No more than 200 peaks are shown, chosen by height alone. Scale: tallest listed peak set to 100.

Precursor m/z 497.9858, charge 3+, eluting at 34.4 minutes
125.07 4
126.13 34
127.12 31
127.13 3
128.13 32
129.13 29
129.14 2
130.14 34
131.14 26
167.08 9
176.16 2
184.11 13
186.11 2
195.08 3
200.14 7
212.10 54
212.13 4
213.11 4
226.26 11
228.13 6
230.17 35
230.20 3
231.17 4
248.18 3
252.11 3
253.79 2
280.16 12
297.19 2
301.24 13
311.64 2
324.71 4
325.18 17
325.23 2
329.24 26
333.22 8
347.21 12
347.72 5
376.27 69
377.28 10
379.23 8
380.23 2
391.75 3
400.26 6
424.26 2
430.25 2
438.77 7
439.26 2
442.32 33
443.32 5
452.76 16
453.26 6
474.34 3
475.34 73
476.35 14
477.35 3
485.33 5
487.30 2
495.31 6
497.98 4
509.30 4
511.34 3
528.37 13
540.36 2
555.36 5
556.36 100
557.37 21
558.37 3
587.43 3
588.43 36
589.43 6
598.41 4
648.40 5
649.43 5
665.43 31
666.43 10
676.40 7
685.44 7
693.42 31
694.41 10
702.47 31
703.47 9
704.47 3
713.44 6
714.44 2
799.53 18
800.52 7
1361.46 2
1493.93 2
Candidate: [+229.1629]-VLNHPNIVK[+229.1629] - 0.99
Mods: a TMT 6/10/11-plex tag on the N-terminus and a TMT 6/10/11-plex tag on K9 | Molecular formula: C63[13C]8H120N16[15N]2O16 | Monoisotopic mass: 1490.9339 Da | Share of listed intensity explained: 86% | Source protein: Serine/threonine-protein kinase MARK2 (MARK2, Q7KZI7) | Organism: Homo sapiens
Marked peaks: 376.27 = y1 | 475.34 = y2 | 588.43 = y3 | 702.47 = y4 | 799.53 = y5 | 400.26 = y5++ | 329.24 = b1 | 442.32 = b2 | 556.36 = b3 | 693.42 = b4 | 347.21 = b4++ | 452.76 = b6++ | 509.30 = b7++ | 685.44 = y4-NH3 | 391.75 = y5-NH3++ | 676.40 = b4-NH3 | 301.24 = a1 | 528.37 = a3 | 665.43 = a4 | 497.98 = precursor+++ | 184.11 = int(PN-CO) | 200.14 = int(LN-CO) | 212.10 = int(PN) | 228.13 = int(LN) | 252.11 = int(NH) | 325.18 = int(PNI) | 424.26 = int(PNIV) | 230.17 = intact tag | 126.13 = reporter | 127.12 = reporter | 127.13 = reporter | 128.13 = reporter | 129.13 = reporter | 129.14 = reporter | 130.14 = reporter | 131.14 = reporter | 213.11 = int(PN) 13C | 231.17 = intact tag 13C | 347.72 = b4++ 13C | 377.28 = y1 13C | 443.32 = b2 13C | 453.26 = b6++ 13C | 476.35 = y2 13C | 477.35 = y2 13C2 | 557.37 = b3 13C | 558.37 = b3 13C2 | 589.43 = y3 13C | 666.43 = a4 13C | 703.47 = y4 13C | 704.47 = y4 13C2 | 800.52 = y5 13C

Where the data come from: Taxonomy: Homo sapiens. Recorded for this sample: strain: SaOS-2; material: osteosarcoma cells; tmt mix: MST4 overexpression and empty vector control, three replicates each. The digest was prepared with trypsin. Data were collected with HCD fragmentation on Orbitrap Fusion.